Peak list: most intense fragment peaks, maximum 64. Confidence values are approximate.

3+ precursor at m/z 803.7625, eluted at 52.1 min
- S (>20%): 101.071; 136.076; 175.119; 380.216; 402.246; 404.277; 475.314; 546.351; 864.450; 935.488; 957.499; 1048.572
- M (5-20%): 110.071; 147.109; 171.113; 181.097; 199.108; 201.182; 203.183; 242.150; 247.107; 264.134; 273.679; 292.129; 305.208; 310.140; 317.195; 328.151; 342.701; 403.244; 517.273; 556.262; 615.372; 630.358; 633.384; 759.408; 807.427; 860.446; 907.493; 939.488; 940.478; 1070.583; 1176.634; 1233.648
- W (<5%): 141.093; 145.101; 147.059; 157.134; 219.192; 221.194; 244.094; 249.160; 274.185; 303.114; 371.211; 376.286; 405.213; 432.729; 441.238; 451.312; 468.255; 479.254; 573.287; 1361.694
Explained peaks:
mz,ion
175.119,y1
274.185,y2
402.246,y3
517.273,y4
630.358,y5
759.408,y6
860.446,y7
957.499,y8
479.254,y8(2+)
1070.583,y9
1233.648,y10
1361.694,y11
404.277,b1
475.314,b2
546.351,b3
633.384,b4
807.427,b5
864.450,b6
935.488,b7
1048.572,b8
1176.634,b9
939.488,y8-18
940.478,y8-17
615.372,b4-18
376.286,a1
907.493,a7
171.113,int PT-28
181.097,int PT-18
199.108,int PT
242.150,int IQ
244.094,int DQ
264.134,int QY-28
292.129,int QY
303.114,int C(pam)GA
310.140,int PTE-18
328.151,int PTE
405.213,int IQY
556.262,int PTELD
101.071,immonium Q
136.076,immonium Y
Candidates, best first:
#1 (itraq8)-VAASC(pam)GAIQYIPTELDQVR: 90%
Calculated monoisotopic mass: 2408.2676 Da
Precursor error: -0.8 ppm
Backbone bonds with an ion: 18 of 18
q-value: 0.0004
From protein: Eukaryotic translation initiation factor 3 subunit M (EIF3M, A0A8C2QTM1)
Location: 320-338
Species: Capra hircus
Precursor neutral mass: 2408.266 Da
Order not fixed by the main ion series: none

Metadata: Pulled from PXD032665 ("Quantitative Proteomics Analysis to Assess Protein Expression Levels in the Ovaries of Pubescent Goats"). Sample source (organism): Capra hircus. Experimental condition: strain: Anhui white goat; material: ovary; itraq mix: prepubertal and pubertal ovaries. Protease for the digest: trypsin. Spectrometer: Q Exactive HF.